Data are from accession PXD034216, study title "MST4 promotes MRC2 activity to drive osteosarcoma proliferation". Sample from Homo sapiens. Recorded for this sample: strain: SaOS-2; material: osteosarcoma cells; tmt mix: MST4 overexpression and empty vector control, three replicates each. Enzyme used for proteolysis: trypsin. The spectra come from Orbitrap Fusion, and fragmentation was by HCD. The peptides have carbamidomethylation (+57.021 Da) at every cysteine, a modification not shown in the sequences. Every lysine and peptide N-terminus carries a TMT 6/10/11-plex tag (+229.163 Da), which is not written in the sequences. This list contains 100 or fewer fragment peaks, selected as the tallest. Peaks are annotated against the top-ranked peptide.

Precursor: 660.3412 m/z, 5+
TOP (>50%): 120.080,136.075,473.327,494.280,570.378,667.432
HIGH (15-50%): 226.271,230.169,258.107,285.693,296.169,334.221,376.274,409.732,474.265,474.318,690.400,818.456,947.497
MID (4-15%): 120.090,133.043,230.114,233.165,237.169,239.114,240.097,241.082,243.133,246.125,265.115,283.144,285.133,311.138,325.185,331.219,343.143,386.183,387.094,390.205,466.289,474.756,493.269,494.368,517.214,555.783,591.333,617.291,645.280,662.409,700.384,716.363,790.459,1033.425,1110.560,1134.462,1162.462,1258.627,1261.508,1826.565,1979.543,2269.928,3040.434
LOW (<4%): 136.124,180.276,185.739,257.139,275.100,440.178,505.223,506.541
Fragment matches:
376.274	y1 +K
473.327	y2 +P
237.169	y2^2
570.378	y3 +P
285.693	y3^2
667.432	y4 +P
334.221	y4^2
331.219	b1 +T
494.280	b2 +Y
591.333	b3 +P
690.400	b4 +V
818.456	b5 +Q
947.497	b6 +E
1110.560	b7 +Y
466.289	a2
662.409	a4
790.459	a5
230.114	QE-28 internal
239.114	TH internal
240.097	QE-18 internal
243.133	LE internal
257.139	HF-28 internal
258.107	QE internal
283.144	YF-28 internal
285.133	HF internal
311.138	YF internal
325.185	PVQ internal
386.183	THF internal
440.178	EYF internal
617.291	PVQEY internal
120.080	imm F
133.043	imm C(cam)
136.075	imm Y
230.169	whole tag
First choice: TYPVQEYFLEDCIQMTHFVPPPK 0.99
Monoisotopic mass: 3296.6656 Da | Share of listed intensity explained: 75% | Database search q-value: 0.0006 | Observed mass: 3296.670 Da